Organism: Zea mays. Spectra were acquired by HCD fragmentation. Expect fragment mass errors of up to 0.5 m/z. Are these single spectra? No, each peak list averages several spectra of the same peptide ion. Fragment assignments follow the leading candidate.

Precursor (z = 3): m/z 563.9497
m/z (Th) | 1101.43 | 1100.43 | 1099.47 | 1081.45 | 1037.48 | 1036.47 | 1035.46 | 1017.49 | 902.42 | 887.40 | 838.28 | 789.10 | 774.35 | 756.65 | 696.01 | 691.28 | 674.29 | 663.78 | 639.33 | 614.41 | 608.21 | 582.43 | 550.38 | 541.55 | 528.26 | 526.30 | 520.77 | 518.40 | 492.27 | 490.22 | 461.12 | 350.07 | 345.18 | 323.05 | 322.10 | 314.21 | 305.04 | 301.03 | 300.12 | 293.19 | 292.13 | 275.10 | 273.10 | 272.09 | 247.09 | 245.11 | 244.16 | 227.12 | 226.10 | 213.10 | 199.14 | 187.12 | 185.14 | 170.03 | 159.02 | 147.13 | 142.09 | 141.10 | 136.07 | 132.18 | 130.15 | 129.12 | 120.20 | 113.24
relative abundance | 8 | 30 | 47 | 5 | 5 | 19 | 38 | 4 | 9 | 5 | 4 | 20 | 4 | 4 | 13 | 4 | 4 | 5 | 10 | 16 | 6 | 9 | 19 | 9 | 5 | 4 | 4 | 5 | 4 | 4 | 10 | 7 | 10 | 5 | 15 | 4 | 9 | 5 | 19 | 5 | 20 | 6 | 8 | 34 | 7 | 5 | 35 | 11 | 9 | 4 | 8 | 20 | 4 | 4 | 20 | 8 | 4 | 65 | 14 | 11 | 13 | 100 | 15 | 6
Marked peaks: 147.13 [y1 +K], 244.16 [y2 +P], 345.18 [y3 +T], 492.27 [y4 +F], 639.33 [y5 +F], 887.40 [y7 +TM(ox)], 1099.47 [y9 +PD], 550.38 [y9++], 614.41 [y10++ +K], 696.01 [y11++ +Y], 789.10 [y12++ +W], 300.12 [b2 +LW], 129.12 [y1-H2O], 226.10 [y2-H2O], 227.12 [y2-NH3], 1081.45 [y9-H2O], 272.09 [a2], 120.20 [immonium F], 136.07 [immonium Y], 159.02 [immonium W], 1100.43 [y9 13C]
Putative peptide: LWYKPDTM(ox)FFTPK (very high, 99%)
Modified residues: oxidation on M8 | Molecular formula: C83H116N16O20S | Residues the ladder does not order: P5-D6, T7-M8